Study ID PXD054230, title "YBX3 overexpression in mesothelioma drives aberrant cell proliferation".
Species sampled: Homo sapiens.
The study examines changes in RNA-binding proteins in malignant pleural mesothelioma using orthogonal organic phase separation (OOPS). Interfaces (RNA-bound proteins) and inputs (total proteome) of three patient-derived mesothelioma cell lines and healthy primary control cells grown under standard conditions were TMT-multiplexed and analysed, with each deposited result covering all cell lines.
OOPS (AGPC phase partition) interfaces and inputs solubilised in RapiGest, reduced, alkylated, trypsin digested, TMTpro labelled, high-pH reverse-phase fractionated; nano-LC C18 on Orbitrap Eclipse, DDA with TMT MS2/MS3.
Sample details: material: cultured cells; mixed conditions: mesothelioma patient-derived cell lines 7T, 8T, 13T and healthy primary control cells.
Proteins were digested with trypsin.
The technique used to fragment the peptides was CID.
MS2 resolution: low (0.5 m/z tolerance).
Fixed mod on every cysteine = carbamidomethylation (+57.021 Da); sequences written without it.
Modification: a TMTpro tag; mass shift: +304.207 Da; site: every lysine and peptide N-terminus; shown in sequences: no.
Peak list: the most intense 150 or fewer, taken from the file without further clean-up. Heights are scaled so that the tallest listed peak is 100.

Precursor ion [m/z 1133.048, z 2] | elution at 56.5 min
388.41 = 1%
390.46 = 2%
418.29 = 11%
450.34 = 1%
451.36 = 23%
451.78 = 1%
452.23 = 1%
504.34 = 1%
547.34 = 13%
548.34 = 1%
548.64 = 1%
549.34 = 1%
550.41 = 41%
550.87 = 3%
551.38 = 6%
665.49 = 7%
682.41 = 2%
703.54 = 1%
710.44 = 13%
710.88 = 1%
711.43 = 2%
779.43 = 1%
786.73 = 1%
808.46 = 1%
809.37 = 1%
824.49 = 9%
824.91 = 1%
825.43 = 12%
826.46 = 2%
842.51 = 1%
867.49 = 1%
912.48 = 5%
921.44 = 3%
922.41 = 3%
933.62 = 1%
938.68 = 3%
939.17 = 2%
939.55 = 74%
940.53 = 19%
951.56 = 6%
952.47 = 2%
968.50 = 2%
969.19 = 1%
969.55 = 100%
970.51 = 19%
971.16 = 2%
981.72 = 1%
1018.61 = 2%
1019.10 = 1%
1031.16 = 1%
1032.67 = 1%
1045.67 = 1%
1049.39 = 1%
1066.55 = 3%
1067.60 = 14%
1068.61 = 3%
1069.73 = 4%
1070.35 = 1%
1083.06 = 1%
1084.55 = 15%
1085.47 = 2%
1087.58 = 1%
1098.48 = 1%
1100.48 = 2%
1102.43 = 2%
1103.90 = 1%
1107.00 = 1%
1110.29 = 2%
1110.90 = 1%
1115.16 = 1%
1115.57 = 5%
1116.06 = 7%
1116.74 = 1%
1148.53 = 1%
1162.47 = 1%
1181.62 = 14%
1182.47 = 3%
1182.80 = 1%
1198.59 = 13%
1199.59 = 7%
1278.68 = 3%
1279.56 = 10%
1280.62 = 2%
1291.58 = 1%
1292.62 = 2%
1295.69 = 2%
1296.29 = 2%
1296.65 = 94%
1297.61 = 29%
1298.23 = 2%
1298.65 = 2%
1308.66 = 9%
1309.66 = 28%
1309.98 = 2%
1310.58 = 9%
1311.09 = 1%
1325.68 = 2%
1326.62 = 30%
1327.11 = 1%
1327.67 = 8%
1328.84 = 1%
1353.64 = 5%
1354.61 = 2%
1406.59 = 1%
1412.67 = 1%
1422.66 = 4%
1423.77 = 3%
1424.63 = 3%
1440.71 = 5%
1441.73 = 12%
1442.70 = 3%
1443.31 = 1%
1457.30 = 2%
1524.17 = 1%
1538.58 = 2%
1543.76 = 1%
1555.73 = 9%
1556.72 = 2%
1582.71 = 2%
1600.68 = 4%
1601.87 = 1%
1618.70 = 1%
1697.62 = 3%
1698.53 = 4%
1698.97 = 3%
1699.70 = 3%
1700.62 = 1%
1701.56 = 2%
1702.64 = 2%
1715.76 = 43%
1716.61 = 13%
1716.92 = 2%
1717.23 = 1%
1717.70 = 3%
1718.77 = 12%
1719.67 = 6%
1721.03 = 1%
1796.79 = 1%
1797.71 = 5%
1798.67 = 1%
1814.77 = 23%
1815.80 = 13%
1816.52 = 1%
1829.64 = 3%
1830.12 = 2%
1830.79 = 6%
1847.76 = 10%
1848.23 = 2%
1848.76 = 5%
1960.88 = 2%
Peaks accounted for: b(1) 418.29, y(1) 451.36, b(2) 547.34, b(2) isotope 548.34, y(2) 550.41, y(3) 665.49, b(3) 710.44, b(4) 824.49, y(4) 825.43, y(4) isotope 826.46, y(5) 912.48, b(5)-H2O 921.44, b(5) 939.55, b(5) isotope 940.53, y(6)-H2O 951.56, y(6) 969.55, y(6) isotope 970.51, y(7)-H2O 1066.55, b(6) 1067.60, b(6) isotope 1068.61, y(7) 1084.55, y(7) isotope 1085.47, b(7) 1181.62, b(7) isotope 1182.47, y(8) 1198.59, y(8) isotope 1199.59, b(8)-H2O 1278.68, b(8)-NH3 1279.56, b(8)-NH3 isotope 1280.62, b(8) 1296.65, b(8) isotope 1297.61, y(9)-H2O 1308.66, y(9)-NH3 1309.66, a(9) 1325.68, y(9) 1326.62, b(9) 1353.64, b(9) isotope 1354.61, b(10)-H2O 1422.66, y(10)-NH3 1424.63, b(10) 1440.71, y(10) 1441.73, y(10) isotope 1442.70, y(11) 1555.73, y(11) isotope 1556.72, b(11) 1600.68, b(11) isotope 1601.87, b(12) 1715.76, b(12) isotope 1716.61, y(12) 1718.77, y(12) isotope 1719.67, b(13)-NH3 1797.71, b(13)-NH3 isotope 1798.67, b(13) 1814.77, b(13) isotope 1815.80, y(13)-NH3 1830.79, y(13) 1847.76
Rank 1: IEYNDQNDGSCDVK [confident]
Modified residues: only the fixed ones
Monoisotopic mass: 2264.0876 Da
Bond coverage: 13 of 13
Stretches of unproven order: none